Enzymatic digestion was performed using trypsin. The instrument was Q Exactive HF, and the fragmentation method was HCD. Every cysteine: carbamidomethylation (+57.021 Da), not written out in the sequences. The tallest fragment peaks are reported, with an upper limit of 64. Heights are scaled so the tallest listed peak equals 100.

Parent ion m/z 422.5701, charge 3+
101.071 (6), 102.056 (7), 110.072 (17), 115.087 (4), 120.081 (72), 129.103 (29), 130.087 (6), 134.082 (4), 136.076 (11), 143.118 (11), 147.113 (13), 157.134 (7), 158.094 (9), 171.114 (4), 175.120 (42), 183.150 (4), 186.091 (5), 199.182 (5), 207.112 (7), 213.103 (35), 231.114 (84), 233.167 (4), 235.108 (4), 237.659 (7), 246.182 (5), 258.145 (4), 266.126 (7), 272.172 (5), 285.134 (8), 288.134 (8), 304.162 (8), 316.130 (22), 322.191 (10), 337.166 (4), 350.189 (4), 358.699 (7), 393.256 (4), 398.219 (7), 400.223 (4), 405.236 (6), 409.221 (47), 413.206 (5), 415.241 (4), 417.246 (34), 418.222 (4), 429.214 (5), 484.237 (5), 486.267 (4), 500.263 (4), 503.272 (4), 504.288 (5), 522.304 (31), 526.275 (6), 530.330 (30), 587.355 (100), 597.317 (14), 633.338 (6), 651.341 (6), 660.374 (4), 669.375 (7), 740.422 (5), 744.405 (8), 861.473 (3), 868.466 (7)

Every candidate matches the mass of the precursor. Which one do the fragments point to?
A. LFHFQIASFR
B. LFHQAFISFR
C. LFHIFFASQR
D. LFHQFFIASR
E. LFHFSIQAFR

Option B: LFHQAFISFR. Ion types: b and y; matched: 6 for A, 11 for B, 4 for C, 6 for D and 5 for E.

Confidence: 0.99
Peak labels:
- 101.071: Imm-Q
- 110.072: Imm-H
- 120.081: Imm-F
- 158.094: y1-NH3
- 175.120: y1
- 233.167: a2
- 322.191: y2
- 337.166: int. HQA
- 398.219: b3
- 409.221: y3
- 503.272: y8²⁺
- 504.288: y4-H2O
- 522.304: y4
- 526.275: b4
- 597.317: b5
- 669.375: y5
- 740.422: y6
- 868.466: y7